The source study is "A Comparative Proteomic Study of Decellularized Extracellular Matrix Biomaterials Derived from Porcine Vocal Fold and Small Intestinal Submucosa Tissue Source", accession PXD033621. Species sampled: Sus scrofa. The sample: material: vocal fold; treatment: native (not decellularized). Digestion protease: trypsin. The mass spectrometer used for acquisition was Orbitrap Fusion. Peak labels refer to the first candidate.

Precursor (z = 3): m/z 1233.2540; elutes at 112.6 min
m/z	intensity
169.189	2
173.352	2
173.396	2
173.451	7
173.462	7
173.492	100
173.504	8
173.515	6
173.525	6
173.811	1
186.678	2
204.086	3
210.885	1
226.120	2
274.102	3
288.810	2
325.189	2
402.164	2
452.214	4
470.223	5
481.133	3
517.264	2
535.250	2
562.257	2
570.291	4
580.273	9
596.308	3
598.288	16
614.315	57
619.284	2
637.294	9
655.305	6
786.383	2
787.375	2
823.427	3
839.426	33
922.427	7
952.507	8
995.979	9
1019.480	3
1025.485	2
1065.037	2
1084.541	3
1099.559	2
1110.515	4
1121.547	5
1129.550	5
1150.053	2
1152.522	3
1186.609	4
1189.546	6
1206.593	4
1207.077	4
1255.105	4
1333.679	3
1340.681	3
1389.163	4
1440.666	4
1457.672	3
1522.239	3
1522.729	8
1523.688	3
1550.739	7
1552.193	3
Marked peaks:
ion	m/z
internal PQ	226.12
b(3)	274.10
internal AGPV	325.19
b(5)	402.16
y(4)	517.26
internal PP[+15.9949]GPP[+15.9949]G	535.25
a(7)	570.29
b(7)-H2O	580.27
y(5)-H2O	596.31
b(7)	598.29
y(5)	614.32
b(8)-H2O	637.29
b(8)	655.31
y(7)	839.43
b(11)	922.43
y(8)	952.51
y(18)(2+)	995.98
b(12)	1019.48
y(21)(2+)	1121.55
y(22)(2+)	1150.05
y(10)	1186.61
b(14)	1189.55
y(23)(2+)	1206.59
y(24)(2+)	1255.11
y(11)	1333.68
y(30)(2+)	1522.24
y(30)(2+) iso1	1522.73
y(31)(2+)	1550.74
Proposed sequence: TGDAGPVGPP[+15.9949]GPP[+15.9949]GPP[+15.9949]GPPGPPSGGFDFSFLPQPP[+15.9949]QEK [unlikely, 35%]
Observed mass: 3696.740 Da